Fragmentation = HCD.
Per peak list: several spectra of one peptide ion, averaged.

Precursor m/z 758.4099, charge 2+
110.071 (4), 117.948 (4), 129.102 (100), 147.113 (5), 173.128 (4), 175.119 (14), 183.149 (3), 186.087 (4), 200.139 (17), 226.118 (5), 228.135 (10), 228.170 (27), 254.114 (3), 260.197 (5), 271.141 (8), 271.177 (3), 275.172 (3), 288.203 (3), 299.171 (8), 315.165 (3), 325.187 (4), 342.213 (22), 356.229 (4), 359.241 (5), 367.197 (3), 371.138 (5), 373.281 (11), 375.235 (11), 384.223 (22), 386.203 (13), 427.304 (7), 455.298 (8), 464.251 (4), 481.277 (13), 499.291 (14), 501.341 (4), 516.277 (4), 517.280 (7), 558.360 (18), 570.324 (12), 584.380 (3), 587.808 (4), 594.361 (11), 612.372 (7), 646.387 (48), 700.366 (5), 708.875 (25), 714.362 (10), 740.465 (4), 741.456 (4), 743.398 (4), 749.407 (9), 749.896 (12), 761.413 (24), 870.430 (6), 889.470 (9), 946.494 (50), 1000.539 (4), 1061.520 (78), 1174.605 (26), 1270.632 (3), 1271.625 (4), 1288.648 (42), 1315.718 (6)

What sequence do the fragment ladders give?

Since the precursor at m/z 758.4099 has charge 2+, its neutral mass is 1514.805 Da.

Start at 19.018 (water plus a proton) and follow the y series from the C-terminus:
y1 175.119: +156.101 = R
y2 288.203: +113.084 = L/I
y3 375.235: +87.032 = S
y? 646.387: +271.152 = an unresolved gap
y? 761.413: +115.026 = tentatively D
y? 889.470: +128.057 = Q
y? 946.494: +57.024 = G
y? 1061.520: +115.026 = tentatively D
y? 1174.605: +113.085 = L/I
y? 1288.648: +114.043 = N
Gap between the last y ion and the whole peptide (MH+): 227.16 = possibly K + V (order not shown)

b ladder, read from the N-terminal end, beginning with a proton (1.007):
b2 228.170: +227.163 = possibly K + V (order not shown)
b3 342.213: +114.043 = N
b4 455.298: +113.085 = L/I
b5 570.324: +115.026 = tentatively D
b? 870.430: +300.106 = possibly H + Y, or N + W (order not shown)

These singly charged ions give only part of the sequence: <gap 227.163>NL<gap 115.026>GQ<gap 115.026><gap 271.152>SLR. Each L may be isoleucine.

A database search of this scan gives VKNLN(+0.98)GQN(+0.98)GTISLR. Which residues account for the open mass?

VK weighs 227.163, for the gap of 227.163.
N(+0.98) weighs 115.027, for the gap of 115.026.
N(+0.98) weighs 115.027, for the gap of 115.026.
GTI weighs 271.153, for the gap of 271.152.
Peptide mass: 1514.805 Da (calculated).

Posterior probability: 0.99
Annotated peaks: 175.119 (y1) | 186.087 (int(GQ)) | 200.139 (int(NL-CO)) | 228.135 (int(NL)) | 228.170 (b2) | 271.177 (y2-NH3) | 288.203 (y2) | 325.187 (b3-NH3) | 342.213 (b3) | 356.229 (int(KNL)) | 375.235 (y3) | 427.304 (a4) | 455.298 (b4) | 570.324 (b5) | 587.808 (y11²⁺) | 646.387 (y6) | 700.366 (y13-NH3²⁺) | 708.875 (y13²⁺) | 743.398 (y7-H2O) | 749.407 (precursor-H2O²⁺) | 749.896 (precursor-NH3²⁺) | 761.413 (y7) | 870.430 (b8) | 889.470 (y8) | 946.494 (y9) | 1061.520 (y10) | 1174.605 (y11) | 1270.632 (y12-H2O) | 1271.625 (y12-NH3) | 1288.648 (y12)